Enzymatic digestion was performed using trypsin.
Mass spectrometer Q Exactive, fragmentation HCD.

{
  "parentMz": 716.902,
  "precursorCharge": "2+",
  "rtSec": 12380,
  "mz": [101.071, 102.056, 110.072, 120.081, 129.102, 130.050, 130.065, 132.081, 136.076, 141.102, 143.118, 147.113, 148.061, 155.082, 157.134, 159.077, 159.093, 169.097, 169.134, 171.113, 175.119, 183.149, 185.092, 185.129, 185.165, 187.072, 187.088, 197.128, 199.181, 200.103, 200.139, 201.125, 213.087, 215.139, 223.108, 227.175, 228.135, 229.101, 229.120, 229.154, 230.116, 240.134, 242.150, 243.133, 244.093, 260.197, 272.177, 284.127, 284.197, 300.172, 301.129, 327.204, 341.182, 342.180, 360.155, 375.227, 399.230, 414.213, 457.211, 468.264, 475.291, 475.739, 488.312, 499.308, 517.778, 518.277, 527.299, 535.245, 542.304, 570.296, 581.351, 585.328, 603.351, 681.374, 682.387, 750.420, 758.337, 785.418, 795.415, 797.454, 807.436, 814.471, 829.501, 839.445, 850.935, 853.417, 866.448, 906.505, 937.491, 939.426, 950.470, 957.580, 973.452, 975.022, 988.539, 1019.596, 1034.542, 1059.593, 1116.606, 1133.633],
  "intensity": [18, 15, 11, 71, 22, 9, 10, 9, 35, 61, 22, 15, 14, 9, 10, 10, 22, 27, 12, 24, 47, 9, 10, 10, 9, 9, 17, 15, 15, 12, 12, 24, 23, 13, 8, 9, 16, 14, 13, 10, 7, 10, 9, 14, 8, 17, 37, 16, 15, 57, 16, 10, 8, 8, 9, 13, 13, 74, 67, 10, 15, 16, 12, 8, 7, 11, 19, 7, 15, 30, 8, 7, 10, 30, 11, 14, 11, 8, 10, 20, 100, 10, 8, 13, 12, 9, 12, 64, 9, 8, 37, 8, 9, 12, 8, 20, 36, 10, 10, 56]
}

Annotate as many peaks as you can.
y1 +K 147.113, y2 +L 260.197, y4 +TN 475.291, y5 +Q 603.351, y6 +F 750.420, y7 +G 807.436, y8 +V 906.505, y9 +L 1019.596, y10 +N 1133.633, b2 +LW 300.172, b3 +N 414.213, b4 +L 527.299, y1-H2O 129.102, y10-NH3 1116.606, a2 272.177, a4 499.308, internal-NLV 327.204, immonium Q 101.071, immonium F 120.081, immonium W 159.093

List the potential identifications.
LWNLVGFQTNLK
Reliability: firm